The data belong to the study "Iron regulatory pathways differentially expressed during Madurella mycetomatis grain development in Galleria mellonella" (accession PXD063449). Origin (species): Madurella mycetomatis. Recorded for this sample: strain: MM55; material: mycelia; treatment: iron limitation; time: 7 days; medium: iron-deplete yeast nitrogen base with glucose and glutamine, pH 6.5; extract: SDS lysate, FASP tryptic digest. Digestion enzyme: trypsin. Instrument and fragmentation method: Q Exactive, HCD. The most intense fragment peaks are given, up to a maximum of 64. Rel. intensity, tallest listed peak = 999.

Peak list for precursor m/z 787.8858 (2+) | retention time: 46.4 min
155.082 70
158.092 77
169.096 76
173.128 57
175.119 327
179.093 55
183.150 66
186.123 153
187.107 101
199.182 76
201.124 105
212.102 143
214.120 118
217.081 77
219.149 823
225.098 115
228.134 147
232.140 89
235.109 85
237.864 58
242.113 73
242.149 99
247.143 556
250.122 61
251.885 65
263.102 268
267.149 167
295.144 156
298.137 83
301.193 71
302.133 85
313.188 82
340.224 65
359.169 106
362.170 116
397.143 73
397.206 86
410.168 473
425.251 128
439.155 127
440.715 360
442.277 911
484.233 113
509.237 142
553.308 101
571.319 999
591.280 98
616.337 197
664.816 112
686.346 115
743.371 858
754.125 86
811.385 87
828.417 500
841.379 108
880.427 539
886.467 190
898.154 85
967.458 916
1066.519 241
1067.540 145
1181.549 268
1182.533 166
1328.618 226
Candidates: {"VFFDVSHGDEPLGR": 0.99}
Modifications: none | Precursor error: +2.9 ppm | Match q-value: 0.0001
What each peak is: 571.319 = y5, 967.458 = y9, 442.277 = y4, 743.371 = y7, 219.149 = a2, 247.143 = b2, 880.427 = y8, 410.168 = internal FFD, 440.715 = y8²⁺, 175.119 = y1, 1181.549 = y11, 263.102 = internal FD, 1066.519 = y10, 1328.618 = y12, 267.149 = internal FF-CO, 295.144 = internal FF, 509.237 = b4, 425.251 = y4-NH3, 439.155 = internal HGDE, 362.170 = internal FDV, 686.346 = y6, 225.098 = internal SH, 484.233 = y9²⁺, 664.816 = y12²⁺, 187.107 = internal VS, 553.308 = y5-H2O, 591.280 = y11²⁺, 232.140 = y2, 397.206 = internal EPLG, 235.109 = internal FD-CO, 302.133 = internal DVS, 158.092 = y1-NH3, 169.096 = internal VS-H2O, 397.143 = internal SHGD